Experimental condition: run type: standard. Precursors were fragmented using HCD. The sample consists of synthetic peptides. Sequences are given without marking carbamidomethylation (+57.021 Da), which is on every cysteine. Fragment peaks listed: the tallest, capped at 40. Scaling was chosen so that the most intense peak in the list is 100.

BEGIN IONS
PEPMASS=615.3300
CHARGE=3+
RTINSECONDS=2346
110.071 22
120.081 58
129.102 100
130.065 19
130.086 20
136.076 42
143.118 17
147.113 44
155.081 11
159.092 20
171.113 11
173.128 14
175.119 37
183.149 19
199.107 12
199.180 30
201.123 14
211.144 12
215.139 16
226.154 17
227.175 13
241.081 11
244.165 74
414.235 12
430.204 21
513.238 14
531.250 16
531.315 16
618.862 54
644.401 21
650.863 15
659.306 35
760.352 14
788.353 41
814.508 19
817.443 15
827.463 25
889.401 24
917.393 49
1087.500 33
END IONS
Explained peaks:
147.113	y1 +K
244.165	y2 +P
531.315	y5 +TSV
644.401	y6 +L
814.508	y8 +GI
430.204	b4
531.250	b5 +T
659.306	b6 +Q
788.353	b7 +E
917.393	b8 +E
1087.500	b10 +LG
129.102	y1-H2O
130.086	y1-NH3
226.154	y2-H2O
513.238	b5-H2O
760.352	a7
889.401	a8
Likeliest peptide: RGSETQEELGILTSVPK, 99%
PTMs: none; Molecular formula: C78H134N22O29; Calculated monoisotopic mass: 1842.9687 Da; Mass error: -0.3 ppm; Cleavages seen: 11 of 16; Measured neutral mass: 1842.968 Da; Residues the ladder does not order: R1-E4, T13-V15